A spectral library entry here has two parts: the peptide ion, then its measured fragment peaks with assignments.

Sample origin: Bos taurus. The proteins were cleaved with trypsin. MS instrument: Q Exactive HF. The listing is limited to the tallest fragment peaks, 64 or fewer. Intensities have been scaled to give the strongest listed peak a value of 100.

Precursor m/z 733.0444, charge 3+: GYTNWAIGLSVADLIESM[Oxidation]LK
157.132, 14
159.092, 18 W immonium
193.097, 36 a2
201.122, 24 internal LS
216.098, 18 internal TN
221.092, 21 b2
242.150, 13 internal AIG
244.006, 12
272.174, 27
303.556, 24
322.140, 24 b3
430.265, 24 y4-CH4SO
494.265, 33 y4
525.267, 12
530.317, 14
559.306, 35 y5-CH4SO
589.272, 13
622.258, 16 b5
623.306, 99 y5
672.393, 38 y6-CH4SO
676.268, 22 b6-NH3
715.395, 14
736.392, 100 y6
849.484, 16 y7
875.494, 16
900.501, 23 y8-CH4SO
901.489, 16
964.496, 58 y8
971.545, 40 y9-CH4SO
1035.529, 53 y9
1051.521, 26
1163.614, 16
1164.611, 29
1221.625, 22 y11
1610.481, 15
Reliability: secure, 99%